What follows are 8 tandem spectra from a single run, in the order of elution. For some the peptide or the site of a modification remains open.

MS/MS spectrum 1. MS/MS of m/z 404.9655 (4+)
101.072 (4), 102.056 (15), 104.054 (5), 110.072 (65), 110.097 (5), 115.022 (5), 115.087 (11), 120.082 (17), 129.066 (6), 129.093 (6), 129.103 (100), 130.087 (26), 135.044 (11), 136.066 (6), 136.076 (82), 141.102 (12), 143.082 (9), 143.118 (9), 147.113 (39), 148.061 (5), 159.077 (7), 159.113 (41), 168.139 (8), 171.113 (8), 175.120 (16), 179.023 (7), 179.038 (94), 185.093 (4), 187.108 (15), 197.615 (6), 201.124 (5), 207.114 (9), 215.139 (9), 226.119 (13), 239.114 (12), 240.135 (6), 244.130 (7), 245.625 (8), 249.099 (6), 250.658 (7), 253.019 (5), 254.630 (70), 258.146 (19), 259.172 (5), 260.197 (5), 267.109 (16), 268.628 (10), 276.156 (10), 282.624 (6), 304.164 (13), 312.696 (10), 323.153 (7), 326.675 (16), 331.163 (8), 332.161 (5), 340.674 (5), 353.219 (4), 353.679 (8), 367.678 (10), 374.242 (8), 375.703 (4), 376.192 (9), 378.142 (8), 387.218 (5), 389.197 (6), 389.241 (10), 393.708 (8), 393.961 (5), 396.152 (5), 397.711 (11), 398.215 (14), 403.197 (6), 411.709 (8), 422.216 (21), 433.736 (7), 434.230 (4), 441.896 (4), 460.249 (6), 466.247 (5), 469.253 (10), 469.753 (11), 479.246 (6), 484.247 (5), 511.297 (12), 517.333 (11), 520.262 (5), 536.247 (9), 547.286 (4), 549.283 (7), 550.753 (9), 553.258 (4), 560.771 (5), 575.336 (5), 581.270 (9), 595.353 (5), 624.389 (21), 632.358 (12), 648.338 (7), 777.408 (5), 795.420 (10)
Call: HEEK[Carbamidomethyl]VAAYDKLEK
Confidence in the match: 0.75
Fragment matches: 102.056 = immonium E, 110.072 = immonium H, 129.103 = y1-H2O, 130.087 = y1-NH3, 136.076 = immonium Y, 147.113 = y1, 239.114 = a2, 249.099 = b2-H2O, 250.658 = y4-NH3^2, 258.146 = y2-H2O, 259.172 = y4^2, 267.109 = b2, 276.156 = y2, 282.624 = b4-NH3^2, 332.161 = b5-NH3^2, 340.674 = b5^2, 367.678 = b6-NH3^2, 376.192 = b6^2, 378.142 = b3-H2O, 389.241 = y3, 396.152 = b3, 398.215 = y6^2, 403.197 = b7-NH3^2, 411.709 = b7^2, 433.736 = y7^2, 460.249 = y8-H2O^2, 469.253 = y8^2, 469.753 = y8^2 isotope, 517.333 = y4, 550.753 = b9^2, 581.270 = b4, 632.358 = y5, 777.408 = y6-H2O, 795.420 = y6

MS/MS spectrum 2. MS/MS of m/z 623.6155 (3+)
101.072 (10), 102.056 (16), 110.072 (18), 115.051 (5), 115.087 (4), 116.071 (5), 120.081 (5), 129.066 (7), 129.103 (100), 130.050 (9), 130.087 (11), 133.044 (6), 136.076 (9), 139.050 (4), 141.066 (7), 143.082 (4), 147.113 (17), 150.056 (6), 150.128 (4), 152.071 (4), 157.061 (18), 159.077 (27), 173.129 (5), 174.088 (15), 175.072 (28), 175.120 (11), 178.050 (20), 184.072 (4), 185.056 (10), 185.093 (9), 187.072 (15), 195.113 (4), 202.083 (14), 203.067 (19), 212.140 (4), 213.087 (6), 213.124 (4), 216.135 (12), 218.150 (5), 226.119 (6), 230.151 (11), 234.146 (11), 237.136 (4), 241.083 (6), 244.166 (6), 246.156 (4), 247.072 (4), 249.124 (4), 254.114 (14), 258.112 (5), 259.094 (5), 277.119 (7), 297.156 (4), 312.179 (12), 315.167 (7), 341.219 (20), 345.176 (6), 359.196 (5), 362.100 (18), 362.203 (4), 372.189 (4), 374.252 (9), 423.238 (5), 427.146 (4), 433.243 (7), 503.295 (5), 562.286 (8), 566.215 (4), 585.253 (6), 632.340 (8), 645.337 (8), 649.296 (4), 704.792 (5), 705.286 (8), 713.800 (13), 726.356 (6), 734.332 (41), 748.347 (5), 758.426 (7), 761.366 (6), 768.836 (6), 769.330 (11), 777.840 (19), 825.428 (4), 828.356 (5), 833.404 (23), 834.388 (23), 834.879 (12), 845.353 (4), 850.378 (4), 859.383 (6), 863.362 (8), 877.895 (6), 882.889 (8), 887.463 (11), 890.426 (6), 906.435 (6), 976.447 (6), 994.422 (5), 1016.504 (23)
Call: unassigned

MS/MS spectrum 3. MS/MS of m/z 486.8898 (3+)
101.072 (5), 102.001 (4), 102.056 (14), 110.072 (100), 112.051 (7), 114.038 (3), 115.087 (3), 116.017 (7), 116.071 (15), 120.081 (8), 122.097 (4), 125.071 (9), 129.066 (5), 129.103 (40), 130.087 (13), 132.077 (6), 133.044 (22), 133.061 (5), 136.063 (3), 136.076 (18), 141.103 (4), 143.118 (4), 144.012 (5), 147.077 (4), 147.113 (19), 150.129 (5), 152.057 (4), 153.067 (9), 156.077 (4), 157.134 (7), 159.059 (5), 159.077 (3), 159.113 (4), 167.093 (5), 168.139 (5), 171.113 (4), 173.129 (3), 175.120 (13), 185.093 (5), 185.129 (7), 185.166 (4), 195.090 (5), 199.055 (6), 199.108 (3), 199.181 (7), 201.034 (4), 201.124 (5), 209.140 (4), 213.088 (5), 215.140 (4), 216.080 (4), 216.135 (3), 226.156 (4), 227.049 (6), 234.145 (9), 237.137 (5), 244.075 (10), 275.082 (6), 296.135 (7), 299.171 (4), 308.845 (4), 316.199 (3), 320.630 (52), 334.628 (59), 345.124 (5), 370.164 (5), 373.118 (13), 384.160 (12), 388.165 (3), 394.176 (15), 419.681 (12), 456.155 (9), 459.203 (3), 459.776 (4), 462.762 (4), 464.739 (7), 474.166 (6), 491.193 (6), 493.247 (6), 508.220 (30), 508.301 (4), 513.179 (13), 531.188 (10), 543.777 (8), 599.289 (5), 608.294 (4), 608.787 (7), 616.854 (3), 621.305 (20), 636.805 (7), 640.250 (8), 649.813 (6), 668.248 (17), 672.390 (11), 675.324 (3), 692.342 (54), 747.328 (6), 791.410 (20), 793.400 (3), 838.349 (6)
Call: [Delta:H(2)C(2)]-C[Carbamidomethyl]GETGHVAINC[Carbamidomethyl]SK
Confidence in the match: 0.90
Fragment matches: 102.056 = immonium E, 110.072 = immonium H, 129.103 = y1-H2O, 130.087 = y1-NH3, 133.044 = immonium C(cam), 143.118 = int(VA-CO), 147.113 = y1, 157.134 = int(AI-CO), 159.059 = a1, 159.077 = int(TG), 167.093 = int(GH-CO), 171.113 = int(VA), 185.129 = int(AI), 195.090 = int(GH), 209.140 = int(HV-CO), 216.080 = a2, 216.135 = y2-H2O, 234.145 = y2, 237.137 = int(HV), 244.075 = b2, 275.082 = int(NC[Carbamidomethyl]), 296.135 = int(TGH), 299.171 = int(AIN), 334.628 = b6^2, 345.124 = a3, 373.118 = b3, 384.160 = b7^2, 388.165 = int(INC[Carbamidomethyl]), 394.176 = y3, 419.681 = b8^2, 456.155 = b4-H2O, 459.203 = int(AINC[Carbamidomethyl]), 464.739 = y8^2, 474.166 = b4, 491.193 = y4-NH3, 493.247 = y9^2, 508.220 = y4, 513.179 = b5-H2O, 531.188 = b5, 543.777 = y10^2, 599.289 = y11-H2O^2, 608.294 = y11^2, 621.305 = y5, 636.805 = y12^2, 640.250 = a6, 668.248 = b6, 692.342 = y6, 791.410 = y7, 838.349 = b8

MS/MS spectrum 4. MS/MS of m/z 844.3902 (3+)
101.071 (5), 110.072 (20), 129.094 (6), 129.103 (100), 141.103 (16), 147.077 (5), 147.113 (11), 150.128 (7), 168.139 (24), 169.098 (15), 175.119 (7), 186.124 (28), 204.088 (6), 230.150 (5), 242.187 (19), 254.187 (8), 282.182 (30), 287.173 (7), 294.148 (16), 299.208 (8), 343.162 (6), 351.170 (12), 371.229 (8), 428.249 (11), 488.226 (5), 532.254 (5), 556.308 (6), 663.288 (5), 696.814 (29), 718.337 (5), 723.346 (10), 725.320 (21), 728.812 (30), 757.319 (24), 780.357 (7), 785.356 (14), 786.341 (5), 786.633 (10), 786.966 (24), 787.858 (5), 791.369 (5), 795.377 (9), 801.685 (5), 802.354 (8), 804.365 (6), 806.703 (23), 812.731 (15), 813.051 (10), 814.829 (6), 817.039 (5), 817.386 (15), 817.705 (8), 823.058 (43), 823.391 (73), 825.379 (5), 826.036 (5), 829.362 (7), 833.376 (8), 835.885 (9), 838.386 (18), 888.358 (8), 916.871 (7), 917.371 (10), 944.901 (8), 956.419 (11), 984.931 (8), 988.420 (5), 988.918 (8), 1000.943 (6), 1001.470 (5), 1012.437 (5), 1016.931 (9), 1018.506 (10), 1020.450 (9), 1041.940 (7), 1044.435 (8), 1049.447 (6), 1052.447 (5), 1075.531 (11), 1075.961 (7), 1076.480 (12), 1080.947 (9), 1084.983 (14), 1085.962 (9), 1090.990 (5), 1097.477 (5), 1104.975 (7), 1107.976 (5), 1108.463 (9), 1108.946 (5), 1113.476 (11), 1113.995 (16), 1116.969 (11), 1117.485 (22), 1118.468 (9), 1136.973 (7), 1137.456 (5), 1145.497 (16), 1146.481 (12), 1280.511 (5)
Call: [Carbamidomethyl]-LKEQSIFGDHRDEEEETHM[Oxidation]K
Confidence in the match: 0.40
Alternatives: LK[Carbamidomethyl]EQSIFGDHRDEEEETHM[Oxidation]K, 0.25; LKE[Carbamidomethyl]QSIFGDHRDEEEETHM[Oxidation]K, 0.10
The site of the modification is ambiguous.
Fragment matches for the first candidate: 101.071 = immonium Q, 110.072 = immonium H, 129.103 = y1-H2O, 141.103 = b2-H2O^2, 147.113 = y1, 230.150 = y2-CH4SO, 282.182 = b2-NH3, 294.148 = y2, 299.208 = b2, 428.249 = b3, 532.254 = y4, 556.308 = b4, 728.812 = y11^2, 814.829 = y13^2, 838.386 = prec-H2O^3, 888.358 = y14^2, 944.901 = y15^2, 956.419 = y16-CH4SO^2, 988.420 = y16^2, 988.918 = y16^2 isotope, 1020.450 = y17-CH4SO^2, 1052.447 = y17^2, 1075.531 = b9, 1107.976 = y18-H2O^2, 1108.463 = y18-NH3^2, 1116.969 = y18^2

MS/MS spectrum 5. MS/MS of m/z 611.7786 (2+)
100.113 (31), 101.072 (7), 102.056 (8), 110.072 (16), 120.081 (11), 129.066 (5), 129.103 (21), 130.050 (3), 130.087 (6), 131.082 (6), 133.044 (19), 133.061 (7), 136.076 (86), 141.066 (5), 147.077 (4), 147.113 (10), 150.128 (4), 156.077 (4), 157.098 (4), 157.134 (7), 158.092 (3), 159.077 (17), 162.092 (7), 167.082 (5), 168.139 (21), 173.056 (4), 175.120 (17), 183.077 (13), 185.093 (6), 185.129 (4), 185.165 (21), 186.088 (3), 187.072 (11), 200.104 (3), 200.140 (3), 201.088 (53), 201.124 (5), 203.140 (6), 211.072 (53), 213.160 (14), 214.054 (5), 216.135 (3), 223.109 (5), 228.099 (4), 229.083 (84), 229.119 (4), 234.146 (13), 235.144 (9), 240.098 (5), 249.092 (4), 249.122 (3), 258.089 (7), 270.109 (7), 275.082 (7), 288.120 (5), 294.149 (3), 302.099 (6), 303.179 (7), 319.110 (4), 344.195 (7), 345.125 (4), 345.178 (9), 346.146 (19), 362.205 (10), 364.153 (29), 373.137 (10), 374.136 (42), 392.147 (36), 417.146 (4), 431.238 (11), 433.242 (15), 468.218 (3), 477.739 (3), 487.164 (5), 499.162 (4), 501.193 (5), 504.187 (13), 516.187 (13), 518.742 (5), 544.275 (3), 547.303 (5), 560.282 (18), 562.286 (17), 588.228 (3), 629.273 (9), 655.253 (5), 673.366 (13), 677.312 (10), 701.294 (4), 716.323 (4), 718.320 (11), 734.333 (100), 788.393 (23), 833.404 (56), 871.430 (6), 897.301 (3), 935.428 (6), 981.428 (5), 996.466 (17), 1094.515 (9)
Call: DATM[Oxidation]DLEQQR
Confidence in the match: 0.90
Fragment matches: 101.072 = immonium Q, 102.056 = immonium E, 158.092 = y1-NH3, 159.077 = a2, 175.120 = y1, 187.072 = b2, 270.109 = b3-H2O, 288.120 = b3, 303.179 = y2, 417.146 = b4-H2O, 431.238 = y3, 468.218 = y7^2, 518.742 = y8^2, 560.282 = y4, 673.366 = y5, 788.393 = y6, 871.430 = y7-CH4SO, 935.428 = y7

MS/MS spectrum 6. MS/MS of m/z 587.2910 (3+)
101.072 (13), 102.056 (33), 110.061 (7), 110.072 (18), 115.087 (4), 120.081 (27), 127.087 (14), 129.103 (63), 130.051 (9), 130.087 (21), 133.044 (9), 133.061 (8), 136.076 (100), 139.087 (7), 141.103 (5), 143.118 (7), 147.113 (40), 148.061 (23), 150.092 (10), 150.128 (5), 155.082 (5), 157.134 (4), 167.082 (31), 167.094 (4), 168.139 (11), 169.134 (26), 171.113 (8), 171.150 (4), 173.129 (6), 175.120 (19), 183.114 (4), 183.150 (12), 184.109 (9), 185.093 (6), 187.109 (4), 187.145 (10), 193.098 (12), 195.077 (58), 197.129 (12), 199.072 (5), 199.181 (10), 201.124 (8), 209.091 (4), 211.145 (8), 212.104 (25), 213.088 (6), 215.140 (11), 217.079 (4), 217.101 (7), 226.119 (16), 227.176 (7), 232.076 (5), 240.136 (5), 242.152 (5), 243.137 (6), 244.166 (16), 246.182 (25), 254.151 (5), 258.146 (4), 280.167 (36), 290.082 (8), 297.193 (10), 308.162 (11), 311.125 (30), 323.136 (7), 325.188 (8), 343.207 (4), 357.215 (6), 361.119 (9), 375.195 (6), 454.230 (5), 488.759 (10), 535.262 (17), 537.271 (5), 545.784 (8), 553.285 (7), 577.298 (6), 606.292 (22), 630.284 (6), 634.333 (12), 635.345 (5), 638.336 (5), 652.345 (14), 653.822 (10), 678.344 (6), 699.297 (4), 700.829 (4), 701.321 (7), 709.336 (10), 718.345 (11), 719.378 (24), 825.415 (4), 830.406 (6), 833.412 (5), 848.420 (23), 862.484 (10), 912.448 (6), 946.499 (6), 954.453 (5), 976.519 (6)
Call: [Delta:H(2)C(2)]-QGLETDNKELAC[Carbamidomethyl]EVK
Confidence in the match: 0.90
Fragment matches: 101.072 = immonium Q, 102.056 = immonium E, 127.087 = a1, 129.103 = y1-H2O, 130.087 = y1-NH3, 133.044 = immonium C(cam), 147.113 = y1, 155.082 = b1, 184.109 = a2, 195.077 = b2-NH3, 212.104 = b2, 246.182 = y2, 297.193 = a3, 308.162 = b3-NH3, 325.188 = b3, 357.215 = y3-H2O, 361.119 = int(AC[Carbamidomethyl]E), 454.230 = b4, 488.759 = y8^2, 535.262 = y4, 537.271 = b5-H2O, 545.784 = y9^2, 606.292 = y5, 653.822 = y11^2, 709.336 = y12-H2O^2, 718.345 = y12^2, 719.378 = y6, 830.406 = y7-H2O, 848.420 = y7, 912.448 = b8, 976.519 = y8

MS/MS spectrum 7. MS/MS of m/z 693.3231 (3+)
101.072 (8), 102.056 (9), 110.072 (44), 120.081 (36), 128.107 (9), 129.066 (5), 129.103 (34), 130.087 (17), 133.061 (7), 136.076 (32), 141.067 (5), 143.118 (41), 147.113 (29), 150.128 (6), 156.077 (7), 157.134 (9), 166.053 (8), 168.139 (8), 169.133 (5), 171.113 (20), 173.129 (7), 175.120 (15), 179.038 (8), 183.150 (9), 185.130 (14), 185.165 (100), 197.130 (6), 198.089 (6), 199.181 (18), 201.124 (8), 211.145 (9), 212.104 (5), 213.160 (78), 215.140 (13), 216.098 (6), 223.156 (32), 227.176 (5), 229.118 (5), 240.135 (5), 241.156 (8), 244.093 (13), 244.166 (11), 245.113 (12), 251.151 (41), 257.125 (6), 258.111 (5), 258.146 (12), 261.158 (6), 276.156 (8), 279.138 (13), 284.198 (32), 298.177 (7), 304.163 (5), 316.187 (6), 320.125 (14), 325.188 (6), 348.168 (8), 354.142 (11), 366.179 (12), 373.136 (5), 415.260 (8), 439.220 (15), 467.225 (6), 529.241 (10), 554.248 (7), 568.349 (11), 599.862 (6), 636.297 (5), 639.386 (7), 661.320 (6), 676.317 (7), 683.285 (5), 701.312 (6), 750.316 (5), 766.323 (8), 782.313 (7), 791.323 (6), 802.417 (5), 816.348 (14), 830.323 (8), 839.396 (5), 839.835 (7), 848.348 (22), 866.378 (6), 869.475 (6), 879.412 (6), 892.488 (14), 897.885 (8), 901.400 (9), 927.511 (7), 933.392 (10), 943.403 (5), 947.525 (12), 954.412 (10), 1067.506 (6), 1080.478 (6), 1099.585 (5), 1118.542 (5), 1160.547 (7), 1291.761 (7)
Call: VLAVNQEN[Deamidated]EHLM[Oxidation]EDYEK
Confidence in the match: 0.70
Alternatives: VLAVN[Deamidated]QENEHLM[Oxidation]EDYEK, 0.15; VLAVNQ[Deamidated]ENEHLM[Oxidation]EDYEK, 0.10
The site of the modification is ambiguous.
Fragment matches for the first candidate: 101.072 = immonium Q, 102.056 = immonium E, 110.072 = immonium H, 129.103 = y1-H2O, 130.087 = y1-NH3, 136.076 = immonium Y, 147.113 = y1, 185.165 = a2, 213.160 = b2, 258.146 = y2-H2O, 276.156 = y2, 284.198 = b3, 373.136 = int(QEN[Deamidated]), 439.220 = y3, 554.248 = y4, 683.285 = y5, 766.323 = y6-CH4SO, 782.313 = y12-H2O^2, 791.323 = y12^2, 816.348 = y13-CH4SO^2, 830.323 = y6, 839.835 = y13-NH3^2, 848.348 = y13^2, 879.412 = y7-CH4SO, 897.885 = y14^2, 901.400 = y15-CH4SO^2, 933.392 = y15^2, 943.403 = y7, 1080.478 = y8

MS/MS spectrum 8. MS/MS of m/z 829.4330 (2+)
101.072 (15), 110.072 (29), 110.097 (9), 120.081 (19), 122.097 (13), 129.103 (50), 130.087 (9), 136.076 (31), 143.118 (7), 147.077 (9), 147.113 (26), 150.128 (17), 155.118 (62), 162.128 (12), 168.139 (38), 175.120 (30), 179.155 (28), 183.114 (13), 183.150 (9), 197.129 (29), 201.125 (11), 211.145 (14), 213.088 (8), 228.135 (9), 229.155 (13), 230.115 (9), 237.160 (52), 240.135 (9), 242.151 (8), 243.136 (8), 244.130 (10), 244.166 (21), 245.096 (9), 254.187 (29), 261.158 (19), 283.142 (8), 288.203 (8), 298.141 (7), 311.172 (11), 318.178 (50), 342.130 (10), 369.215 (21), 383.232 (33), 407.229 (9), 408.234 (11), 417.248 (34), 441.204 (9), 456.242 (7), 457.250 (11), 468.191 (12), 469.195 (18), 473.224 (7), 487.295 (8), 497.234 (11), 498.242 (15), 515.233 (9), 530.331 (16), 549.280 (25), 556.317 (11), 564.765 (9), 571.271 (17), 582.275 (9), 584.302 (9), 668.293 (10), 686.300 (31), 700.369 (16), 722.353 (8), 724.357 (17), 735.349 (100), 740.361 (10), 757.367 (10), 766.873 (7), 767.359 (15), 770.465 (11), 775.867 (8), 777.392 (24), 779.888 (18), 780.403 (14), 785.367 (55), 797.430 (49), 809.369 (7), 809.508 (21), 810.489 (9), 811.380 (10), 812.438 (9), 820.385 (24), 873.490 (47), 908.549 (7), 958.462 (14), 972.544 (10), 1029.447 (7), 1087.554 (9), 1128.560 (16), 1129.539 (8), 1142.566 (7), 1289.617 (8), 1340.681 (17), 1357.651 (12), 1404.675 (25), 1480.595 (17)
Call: [Delta:H(2)C(2)]-VKDSDDVPM[Oxidation]VLVGNK
Confidence in the match: 0.85
Fragment matches: 129.103 = y1-H2O, 130.087 = y1-NH3, 147.113 = y1, 237.160 = b2-NH3, 244.130 = y2-NH3, 254.187 = b2, 261.158 = y2, 318.178 = y3, 369.215 = b3, 417.248 = y4, 456.242 = b4, 457.250 = int(PM[Oxidation]VL), 515.233 = b9^2, 530.331 = y5, 556.317 = int(PM[Oxidation]VLV), 564.765 = b10^2, 571.271 = b5, 668.293 = b6-H2O, 686.300 = b6, 766.873 = y14^2, 767.359 = b7-H2O, 785.367 = b7, 797.430 = prec-CH4SO^2, 873.490 = y8, 972.544 = y9, 1029.447 = b9, 1340.681 = b12, 1404.675 = y13

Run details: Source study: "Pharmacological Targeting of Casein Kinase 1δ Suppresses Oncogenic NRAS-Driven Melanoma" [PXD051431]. Sample organism: Homo sapiens. The sample: strain: SK-MEL-103; material: cells; treatment: bait: FLAG-S-NRAS Q61R; extract: tandem affinity purification (anti-FLAG then S-protein). Enzyme used for proteolysis: trypsin. Spectra from Q Exactive, fragmentation method HCD.